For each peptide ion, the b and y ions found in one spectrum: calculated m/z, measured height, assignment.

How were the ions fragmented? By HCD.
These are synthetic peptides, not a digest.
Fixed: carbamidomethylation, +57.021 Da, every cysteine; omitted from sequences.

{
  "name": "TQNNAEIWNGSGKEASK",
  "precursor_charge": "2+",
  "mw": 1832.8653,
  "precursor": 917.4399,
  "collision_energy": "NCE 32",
  "masses": [147.113, 230.114, 234.145, 305.182, 434.225, 529.237, 619.341, 658.279, 706.373, 763.394, 802.887, 877.437, 1063.517, 1176.601, 1305.643, 1376.680, 1604.766],
  "heights": [4, 48, 18, 23, 9, 26, 8, 18, 6, 43, 35, 46, 100, 48, 33, 19, 8],
  "annotation": ["y1", "b2", "y2", "y3", "y4", "b5", "y6", "b6", "y7", "y8", "y15++", "y9", "y10", "y11", "y12", "y13", "y15"]
}

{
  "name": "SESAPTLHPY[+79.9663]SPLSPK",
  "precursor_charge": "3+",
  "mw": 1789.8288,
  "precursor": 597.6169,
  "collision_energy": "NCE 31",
  "masses": [147.113, 217.082, 244.166, 304.114, 331.198, 484.728, 541.334, 553.258, 609.800, 628.366, 660.323, 708.850, 744.368, 787.884, 871.396, 968.449, 1105.508, 1218.592, 1319.640],
  "heights": [6, 71, 51, 15, 29, 20, 6, 30, 5, 4, 9, 100, 23, 94, 4, 86, 17, 2, 2],
  "annotation": ["y1", "b2", "y2", "b3", "y3", "y8++", "y5", "y9++", "y10++", "y6", "y11++", "y12++", "y13++", "y14++", "y7", "y8", "y9", "y10", "y11"]
}

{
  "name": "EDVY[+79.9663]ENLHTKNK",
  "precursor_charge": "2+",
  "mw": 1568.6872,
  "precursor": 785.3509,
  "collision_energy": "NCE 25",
  "masses": [147.113, 245.077, 261.156, 344.145, 389.251, 490.298, 587.175, 613.782, 627.357, 663.316, 712.298, 720.830, 740.441, 830.260, 854.484, 943.344, 983.527, 1080.403, 1181.451, 1226.557, 1309.546],
  "heights": [39, 18, 37, 7, 14, 40, 14, 37, 42, 100, 34, 32, 14, 9, 28, 8, 27, 25, 7, 26, 14],
  "annotation": ["y1", "b2", "y2", "b3", "y3", "y4", "b4", "y9++", "y5", "y10++", "b11++", "y11++", "y6", "b6", "y7", "b7", "y8", "b8", "b9", "y9", "b10"]
}

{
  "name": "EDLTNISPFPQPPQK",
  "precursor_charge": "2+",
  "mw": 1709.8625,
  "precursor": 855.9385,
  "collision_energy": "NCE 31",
  "masses": [147.113, 245.077, 275.171, 358.161, 372.224, 459.209, 469.277, 469.758, 513.274, 573.251, 597.336, 677.362, 686.336, 694.388, 773.368, 841.457, 938.509, 1025.542, 1138.625, 1252.668, 1353.716],
  "heights": [1, 14, 1, 10, 8, 4, 100, 1, 1, 7, 2, 2, 8, 37, 3, 8, 51, 65, 10, 8, 3],
  "annotation": ["y1", "b2", "y2", "b3", "y3", "b4", "y4", "y8++", "y9++", "b5", "y5", "y12++", "b6", "y6", "b7", "y7", "y8", "y9", "y10", "y11", "y12"]
}